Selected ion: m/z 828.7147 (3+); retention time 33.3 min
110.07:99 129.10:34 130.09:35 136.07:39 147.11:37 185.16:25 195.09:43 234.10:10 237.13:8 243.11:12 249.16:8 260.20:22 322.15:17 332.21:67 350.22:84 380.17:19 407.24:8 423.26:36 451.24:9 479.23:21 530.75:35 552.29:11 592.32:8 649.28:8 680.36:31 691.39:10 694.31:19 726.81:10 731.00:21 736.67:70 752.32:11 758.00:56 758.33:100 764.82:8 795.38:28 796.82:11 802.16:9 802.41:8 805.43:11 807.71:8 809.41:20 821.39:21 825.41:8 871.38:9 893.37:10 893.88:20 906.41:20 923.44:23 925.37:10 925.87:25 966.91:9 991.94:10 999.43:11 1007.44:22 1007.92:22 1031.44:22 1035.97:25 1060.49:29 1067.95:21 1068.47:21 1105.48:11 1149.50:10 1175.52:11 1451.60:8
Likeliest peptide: LVHGGQVNLDM[Oxidation]EDHQDQEYIK (confidence 99%)
Molecular formula: C105H162N30O38S
Monoisotopic mass: 2483.1387 Da
Intensity explained: 70%
Bonds covered: 16 of 20
Species: Homo sapiens
Neutral mass: 2483.122 Da
Order not shown by the fragments: L1-V2, G5-Q6, L9-D10, M11-E12
What each peak is: 110.07: H immonium | 129.10: y1-H2O | 130.09: y1-NH3 | 136.07: Y immonium | 147.11: y1 | 185.16: a2 | 195.09: HG internal | 237.13: VH internal | 243.11: GGQ internal | 260.20: y2 | 332.21: b3-H2O | 350.22: b3 | 380.17: HGGQ internal | 407.24: b4 | 423.26: y3 | 451.24: b9-NH3++ | 530.75: y8++ | 552.29: y4 | 592.32: b6 | 680.36: y5 | 691.39: b7 | 758.00: y19+++ | 758.33: y19+++ M+1 | 795.38: y6 | 805.43: b8 | 893.88: b16-H2O++ | 906.41: y7-NH3 | 923.44: y7 | 966.91: b17++ | 1031.44: b18++ | 1035.97: y18-CH4SO++ | 1060.49: y8 | 1067.95: y18++ | 1175.52: y9 | 1451.60: y11

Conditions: Derived from Homo sapiens. The protease here was trypsin. Fragmented by HCD.